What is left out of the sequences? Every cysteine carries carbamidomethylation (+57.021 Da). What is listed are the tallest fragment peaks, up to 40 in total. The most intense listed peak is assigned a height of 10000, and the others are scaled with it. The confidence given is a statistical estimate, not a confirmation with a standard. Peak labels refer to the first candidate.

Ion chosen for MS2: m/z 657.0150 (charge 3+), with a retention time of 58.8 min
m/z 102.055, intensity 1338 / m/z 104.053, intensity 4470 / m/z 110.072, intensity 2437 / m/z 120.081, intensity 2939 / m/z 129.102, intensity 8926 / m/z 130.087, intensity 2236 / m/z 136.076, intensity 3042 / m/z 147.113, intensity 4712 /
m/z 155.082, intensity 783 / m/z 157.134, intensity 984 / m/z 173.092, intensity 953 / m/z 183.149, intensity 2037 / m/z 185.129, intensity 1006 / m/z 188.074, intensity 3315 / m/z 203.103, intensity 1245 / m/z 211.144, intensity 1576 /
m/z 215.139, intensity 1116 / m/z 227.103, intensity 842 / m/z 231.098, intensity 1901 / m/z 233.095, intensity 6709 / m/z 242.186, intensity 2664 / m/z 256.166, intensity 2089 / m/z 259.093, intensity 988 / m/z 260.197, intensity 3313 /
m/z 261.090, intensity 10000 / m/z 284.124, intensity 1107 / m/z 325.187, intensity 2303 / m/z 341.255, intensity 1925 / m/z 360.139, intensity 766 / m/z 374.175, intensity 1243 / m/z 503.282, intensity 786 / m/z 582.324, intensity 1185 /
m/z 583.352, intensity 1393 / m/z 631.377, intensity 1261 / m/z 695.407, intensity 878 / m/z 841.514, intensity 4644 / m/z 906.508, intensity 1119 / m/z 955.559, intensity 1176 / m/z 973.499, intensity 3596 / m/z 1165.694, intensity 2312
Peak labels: 147.113: y1 +K | 260.197: y2 +I | 503.282: y4 +QD | 631.377: y5 +K | 841.514: y7 +PI | 955.559: y8 +N | 1165.694: y10 +PL | 583.352: y10++ | 261.090: b2 +ME | 374.175: b3 +I | 129.102: y1-H2O | 130.087: y1-NH3 | 242.186: y2-H2O | 233.095: a2 | 155.082: AT-H2O internal | 157.134: IA-CO internal | 173.092: AT internal | 183.149: PL-CO internal | 185.129: IA internal | 203.103: TE-CO internal | 211.144: PL internal | 227.103: EP internal | 231.098: TE internal | 259.093: EE internal | 325.187: PLN internal | 360.139: TEE internal | 582.324: PIKQD internal | 695.407: PIKQDI internal | 102.055: immonium E | 104.053: immonium M
Match: MEIATEEPLNPIKQDIK
Reliability: confident, 99%
Modified residues: none | Formula: C86H145N21O29S | Monoisotopic mass: 1968.0238 Da | Error: -0.3 ppm | Matched intensity: 77% | Backbone bonds with an ion: 9 of 16 | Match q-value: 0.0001 | Organism: Mus musculus | Measured neutral mass: 1968.023 Da

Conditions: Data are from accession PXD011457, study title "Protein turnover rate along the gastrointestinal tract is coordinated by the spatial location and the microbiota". Species: Mus musculus. Experimental condition: fraction: SAX fraction pH 3. Peptides were generated by digestion with trypsin. Fragment ions were generated by HCD.